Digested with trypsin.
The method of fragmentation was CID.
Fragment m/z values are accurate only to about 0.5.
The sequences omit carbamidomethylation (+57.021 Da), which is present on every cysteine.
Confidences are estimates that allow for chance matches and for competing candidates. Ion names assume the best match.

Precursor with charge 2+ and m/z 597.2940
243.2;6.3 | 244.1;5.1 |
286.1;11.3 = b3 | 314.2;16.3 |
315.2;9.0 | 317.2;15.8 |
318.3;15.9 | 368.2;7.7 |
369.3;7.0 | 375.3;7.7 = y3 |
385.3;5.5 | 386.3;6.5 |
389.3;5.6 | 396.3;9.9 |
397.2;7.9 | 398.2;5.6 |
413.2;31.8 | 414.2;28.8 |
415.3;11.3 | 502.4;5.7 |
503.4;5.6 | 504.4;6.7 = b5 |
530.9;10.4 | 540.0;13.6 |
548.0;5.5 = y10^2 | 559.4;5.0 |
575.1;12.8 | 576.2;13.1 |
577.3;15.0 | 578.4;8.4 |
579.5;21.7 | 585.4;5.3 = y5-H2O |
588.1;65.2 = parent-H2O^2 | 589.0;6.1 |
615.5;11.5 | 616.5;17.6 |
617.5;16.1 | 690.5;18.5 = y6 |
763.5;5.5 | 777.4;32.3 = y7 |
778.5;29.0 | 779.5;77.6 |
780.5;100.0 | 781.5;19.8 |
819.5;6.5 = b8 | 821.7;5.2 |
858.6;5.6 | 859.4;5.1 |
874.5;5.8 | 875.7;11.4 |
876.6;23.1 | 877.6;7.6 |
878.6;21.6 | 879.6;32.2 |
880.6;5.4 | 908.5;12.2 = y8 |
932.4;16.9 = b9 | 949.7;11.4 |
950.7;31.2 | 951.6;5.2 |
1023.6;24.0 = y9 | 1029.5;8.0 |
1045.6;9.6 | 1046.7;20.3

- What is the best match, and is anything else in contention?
  VADMSSDILSR
Estimated confidence: firm, 99%

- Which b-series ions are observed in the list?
  b3, b5, b8 and b9.

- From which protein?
  Phosphoserine aminotransferase (serC, P80862), residues 168 to 178.

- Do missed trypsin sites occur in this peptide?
  Missed cleavages: none.